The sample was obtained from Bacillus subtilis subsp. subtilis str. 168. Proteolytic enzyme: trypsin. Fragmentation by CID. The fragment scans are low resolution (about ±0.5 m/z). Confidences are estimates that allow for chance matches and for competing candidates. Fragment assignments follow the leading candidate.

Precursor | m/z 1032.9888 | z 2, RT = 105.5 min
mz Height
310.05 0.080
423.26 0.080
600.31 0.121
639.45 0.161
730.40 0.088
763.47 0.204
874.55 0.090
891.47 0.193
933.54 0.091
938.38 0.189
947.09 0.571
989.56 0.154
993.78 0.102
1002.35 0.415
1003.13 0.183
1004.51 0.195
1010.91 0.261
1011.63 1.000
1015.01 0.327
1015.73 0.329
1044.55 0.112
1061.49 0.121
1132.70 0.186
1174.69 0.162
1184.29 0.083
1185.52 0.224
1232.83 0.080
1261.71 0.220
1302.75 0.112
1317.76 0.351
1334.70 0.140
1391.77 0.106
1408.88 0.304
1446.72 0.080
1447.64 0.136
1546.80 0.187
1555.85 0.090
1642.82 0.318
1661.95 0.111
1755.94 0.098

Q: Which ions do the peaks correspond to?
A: 763.47 -> y7 | 891.47 -> y8 | 1004.51 -> y9 | 1132.70 -> y10 | 1261.71 -> y11 | 1408.88 -> y12 | 1555.85 -> y13 | 1642.82 -> y14 | 1755.94 -> y15 | 947.09 -> y16²⁺ | 310.05 -> b2 | 423.26 -> b3 | 933.54 -> b7 | 1061.49 -> b8 | 1174.69 -> b9 | 1302.75 -> b10 | 874.55 -> y8-NH3 | 1391.77 -> y12-NH3 | 639.45 -> b5-H2O | 1044.55 -> b8-NH3

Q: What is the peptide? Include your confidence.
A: (+43.01)-EHLSFFEQLQNSQSEAK
Confidence: highly likely
Not ruled out: none in contention

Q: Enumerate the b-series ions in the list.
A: b2, b3, b7, b8, b9 and b10.

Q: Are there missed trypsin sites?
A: No.

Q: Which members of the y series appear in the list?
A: y7, y8, y9, y10, y11, y12, y13, y14, y15 and y16.

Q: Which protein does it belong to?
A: Uncharacterized protein YwpF (ywpF, P94588), residues 50 to 66.